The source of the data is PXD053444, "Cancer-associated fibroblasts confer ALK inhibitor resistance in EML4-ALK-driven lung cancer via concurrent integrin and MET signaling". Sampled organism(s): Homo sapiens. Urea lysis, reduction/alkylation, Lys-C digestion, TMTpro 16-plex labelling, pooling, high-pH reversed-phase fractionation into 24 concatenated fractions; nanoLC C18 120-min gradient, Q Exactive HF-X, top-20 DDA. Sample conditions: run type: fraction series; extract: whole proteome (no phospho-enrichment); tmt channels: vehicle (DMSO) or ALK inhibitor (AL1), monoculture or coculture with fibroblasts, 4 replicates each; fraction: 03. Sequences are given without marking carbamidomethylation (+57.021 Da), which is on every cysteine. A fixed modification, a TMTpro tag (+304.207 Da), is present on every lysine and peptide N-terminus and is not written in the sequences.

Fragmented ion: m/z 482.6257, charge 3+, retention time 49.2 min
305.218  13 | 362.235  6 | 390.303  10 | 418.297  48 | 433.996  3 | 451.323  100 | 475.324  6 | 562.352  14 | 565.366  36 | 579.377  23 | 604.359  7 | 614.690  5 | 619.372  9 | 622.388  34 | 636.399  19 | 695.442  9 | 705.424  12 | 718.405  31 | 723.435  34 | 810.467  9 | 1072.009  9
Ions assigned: 390.303 is a1; 418.297 is b1; 451.323 is y1; 562.352 is y2-NH3; 565.366 is b2; 579.377 is y2; 619.372 is y3-NH3; 622.388 is b3; 636.399 is y3; 695.442 is a4; 705.424 is b4-H2O; 723.435 is b4; 810.467 is b5
Putative peptide: LFGTSGQK - near certain
Matched intensity: 82%
Cleavages seen: 7 of 7
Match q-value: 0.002
Source protein: Epidermal growth factor receptor (EGFR, P00533)
Species: Homo sapiens
Measured neutral mass: 1444.855 Da
Residues whose order the peaks leave open: none